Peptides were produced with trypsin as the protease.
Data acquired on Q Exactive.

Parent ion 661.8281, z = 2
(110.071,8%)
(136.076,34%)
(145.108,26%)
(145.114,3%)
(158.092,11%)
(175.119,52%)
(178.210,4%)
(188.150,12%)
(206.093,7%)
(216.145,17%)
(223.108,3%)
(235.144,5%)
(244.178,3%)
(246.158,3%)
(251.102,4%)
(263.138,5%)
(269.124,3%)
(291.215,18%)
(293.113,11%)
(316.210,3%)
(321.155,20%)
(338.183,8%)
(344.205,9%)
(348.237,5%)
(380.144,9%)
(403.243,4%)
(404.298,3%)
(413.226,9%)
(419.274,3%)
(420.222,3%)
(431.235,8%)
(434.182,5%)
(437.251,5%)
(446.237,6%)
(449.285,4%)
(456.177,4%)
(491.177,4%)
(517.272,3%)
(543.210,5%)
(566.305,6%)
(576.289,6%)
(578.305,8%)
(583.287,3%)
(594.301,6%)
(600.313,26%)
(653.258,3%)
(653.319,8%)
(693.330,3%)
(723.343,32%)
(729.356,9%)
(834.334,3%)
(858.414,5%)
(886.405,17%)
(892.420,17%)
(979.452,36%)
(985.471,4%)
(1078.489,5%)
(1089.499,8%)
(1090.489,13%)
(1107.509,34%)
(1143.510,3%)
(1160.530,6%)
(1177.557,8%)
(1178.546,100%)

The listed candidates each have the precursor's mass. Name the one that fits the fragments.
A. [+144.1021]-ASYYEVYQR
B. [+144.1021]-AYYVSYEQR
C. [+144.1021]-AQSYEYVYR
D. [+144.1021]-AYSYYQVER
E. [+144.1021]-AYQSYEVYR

C
Totals of matched b and y ions: 3 for A, 3 for B, 15 for C, 3 for D and 9 for E.

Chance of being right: 99%
Assigned peaks: {"136.076": "Y immonium", "145.108": "tag ion", "158.092": "y(1)-NH3", "175.119": "y(1)", "188.150": "a(1)", "216.145": "b(1)", "223.108": "int. SY-CO", "235.144": "int. YV-CO", "251.102": "int. SY", "263.138": "int. YV", "293.113": "int. YE", "316.210": "a(2)", "321.155": "y(2)-NH3", "338.183": "y(2)", "344.205": "b(2)", "380.144": "int. SYE", "403.243": "a(3)", "413.226": "b(3)-H2O", "420.222": "y(3)-NH3", "431.235": "b(3)", "437.251": "y(3)", "456.177": "int. YEY", "543.210": "int. SYEY", "566.305": "a(4)", "576.289": "b(4)-H2O", "583.287": "y(4)-NH3", "594.301": "b(4)", "600.313": "y(4)", "653.319": "p-NH3++", "723.343": "b(5)", "729.356": "y(5)", "858.414": "a(6)", "886.405": "b(6)", "892.420": "y(6)", "979.452": "y(7)", "985.471": "b(7)", "1089.499": "y(8)-H2O", "1090.489": "y(8)-NH3", "1107.509": "y(8)"}